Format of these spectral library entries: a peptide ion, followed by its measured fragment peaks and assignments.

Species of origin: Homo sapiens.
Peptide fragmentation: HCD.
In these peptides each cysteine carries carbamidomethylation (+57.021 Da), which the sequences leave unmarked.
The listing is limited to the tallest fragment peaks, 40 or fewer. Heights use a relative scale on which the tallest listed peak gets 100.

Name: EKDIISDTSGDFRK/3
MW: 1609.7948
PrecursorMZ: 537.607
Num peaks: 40
120.081 18 imm(F)
129.102 77 y_1-H2O
130.086 10 y_1-NH3
136.076 58
143.118 10
147.113 31 y_1
173.129 13
175.119 14
186.124 14
199.180 13
201.123 25
204.134 75
212.103 10
229.118 14
240.134 28 b_2-H2O
311.172 15
367.198 100
382.208 11
391.198 17
405.709 22 y_7++
446.272 18
450.284 17 y_3
468.246 16 b_4-H2O
506.739 25 y_9++
517.312 11
518.314 12
525.598 11
531.603 56 p-H2O+++
563.281 27 y_10++
622.331 28 y_5
631.346 18
677.335 30 y_12++
709.362 38 y_6
744.427 21
747.382 15
783.387 10 b_7-H2O
810.411 15 y_7
872.481 11
959.519 16
1012.470 22 y_9
P(correct): 0.99

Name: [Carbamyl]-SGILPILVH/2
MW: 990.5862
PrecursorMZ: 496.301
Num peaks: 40
183.149 11 int LP-CO
188.066 7 b_2
199.180 4 int IL-CO
211.144 19 int LP
227.175 3 int IL
229.154 4
230.149 9
237.133 2 y_2-H2O
255.144 36 y_2
258.144 19
273.155 74 a_3
283.140 2 b_3-H2O
289.686 21 y_5++
301.150 81 b_3
310.214 2
324.227 51 int ILP
346.226 6 y_6++
368.229 22 y_3
371.229 3
395.301 14
409.318 4
414.233 5 b_4
423.296 38 int PILV
437.312 11 int ILPI
474.286 4
481.315 6 y_4
508.387 7
517.327 1
536.380 18
560.354 4
578.365 100 y_5
664.394 3
673.440 4
691.448 51 y_6
694.380 2
762.415 6
830.463 2
848.469 3
861.561 7 y_8
878.485 3
P(correct): 0.99

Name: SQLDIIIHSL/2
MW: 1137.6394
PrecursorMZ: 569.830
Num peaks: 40
84.045 5 imm(Q-NH3)
84.081 6
86.097 55 imm(L/I)
102.056 4
105.066 48
110.072 14 imm(H)
120.081 13
129.103 8
136.076 5
143.118 11
147.113 5
171.113 10
181.061 15
188.103 6 a_2
198.087 4 b_2-H2O
199.072 13 b_2-NH3
201.124 7 y_2-H2O
216.098 100 b_2
225.100 5 int HS
229.118 5 int LD
242.151 3 int QL
251.151 8 int IH
329.183 8 b_3
338.182 9 y_3-H2O
342.203 8 int LDI
356.193 32 y_3
364.237 5 int IIH
427.182 4 b_4-NH3
444.210 7 b_4
451.265 4 y_4-H2O
455.287 8 int LDII
469.278 14 y_4
582.361 13 y_5
592.350 6
679.375 3
695.447 9 y_6
705.432 7
792.463 7 y_7-H2O
810.472 19 y_7
923.558 27 y_8
P(correct): 0.99